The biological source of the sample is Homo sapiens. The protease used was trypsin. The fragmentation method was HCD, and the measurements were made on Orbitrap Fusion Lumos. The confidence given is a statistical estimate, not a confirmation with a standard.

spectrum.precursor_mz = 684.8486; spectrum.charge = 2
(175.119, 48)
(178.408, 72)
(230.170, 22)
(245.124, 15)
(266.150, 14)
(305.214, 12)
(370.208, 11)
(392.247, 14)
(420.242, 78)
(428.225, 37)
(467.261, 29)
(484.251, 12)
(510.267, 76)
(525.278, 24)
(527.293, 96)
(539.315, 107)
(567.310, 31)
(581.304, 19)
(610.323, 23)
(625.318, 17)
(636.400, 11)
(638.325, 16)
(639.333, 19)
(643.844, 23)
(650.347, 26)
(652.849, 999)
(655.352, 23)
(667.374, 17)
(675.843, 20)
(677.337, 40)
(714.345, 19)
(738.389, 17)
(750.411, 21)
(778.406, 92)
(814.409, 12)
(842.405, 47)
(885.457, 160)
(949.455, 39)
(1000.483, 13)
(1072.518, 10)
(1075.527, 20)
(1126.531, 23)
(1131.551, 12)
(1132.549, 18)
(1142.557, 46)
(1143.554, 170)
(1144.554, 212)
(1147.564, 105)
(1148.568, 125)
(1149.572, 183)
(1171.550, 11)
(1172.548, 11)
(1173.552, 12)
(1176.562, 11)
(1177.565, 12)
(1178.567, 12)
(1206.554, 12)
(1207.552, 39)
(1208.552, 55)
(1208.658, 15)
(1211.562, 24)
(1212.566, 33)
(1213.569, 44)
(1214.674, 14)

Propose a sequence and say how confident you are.
[+304.2071]-DFM[+15.9949]QPPASR
Posterior probability: 99%

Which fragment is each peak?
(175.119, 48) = y1
(178.408, 72) = none
(230.170, 22) = none
(245.124, 15) = y2-NH3
(266.150, 14) = none
(305.214, 12) = whole tag
(370.208, 11) = none
(392.247, 14) = a1
(420.242, 78) = b1
(428.225, 37) = none
(467.261, 29) = none
(484.251, 12) = none
(510.267, 76) = y5-NH3
(525.278, 24) = none
(527.293, 96) = y5
(539.315, 107) = a2
(567.310, 31) = b2
(581.304, 19) = none
(610.323, 23) = none
(625.318, 17) = none
(636.400, 11) = none
(638.325, 16) = y6-NH3
(639.333, 19) = none
(643.844, 23) = none
(650.347, 26) = b3-CH4SO
(652.849, 999) = prec-CH4SO(2+)
(655.352, 23) = y6
(667.374, 17) = none
(675.843, 20) = prec-H2O(2+)
(677.337, 40) = none
(714.345, 19) = b3
(738.389, 17) = y7-CH4SO
(750.411, 21) = none
(778.406, 92) = b4-CH4SO
(814.409, 12) = a4
(842.405, 47) = b4
(885.457, 160) = y8-CH4SO
(949.455, 39) = y8
(1000.483, 13) = none
(1072.518, 10) = none
(1075.527, 20) = none
(1126.531, 23) = none
(1131.551, 12) = none
(1132.549, 18) = none
(1142.557, 46) = none
(1143.554, 170) = none
(1144.554, 212) = none
(1147.564, 105) = none
(1148.568, 125) = none
(1149.572, 183) = none
(1171.550, 11) = none
(1172.548, 11) = none
(1173.552, 12) = none
(1176.562, 11) = b8-H2O
(1177.565, 12) = b8-H2O+i
(1178.567, 12) = b8-H2O+2i
(1206.554, 12) = none
(1207.552, 39) = none
(1208.552, 55) = none
(1208.658, 15) = none
(1211.562, 24) = none
(1212.566, 33) = none
(1213.569, 44) = none
(1214.674, 14) = none

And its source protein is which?
Protein MON2 homolog (MON2, Q7Z3U7), residues 1703 to 1711.

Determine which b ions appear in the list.
b1, b2, b3 and b4.

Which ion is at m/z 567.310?
m/z: 567.310 | Ion: b2 | Description: the first 2 residues (DF), charge 1+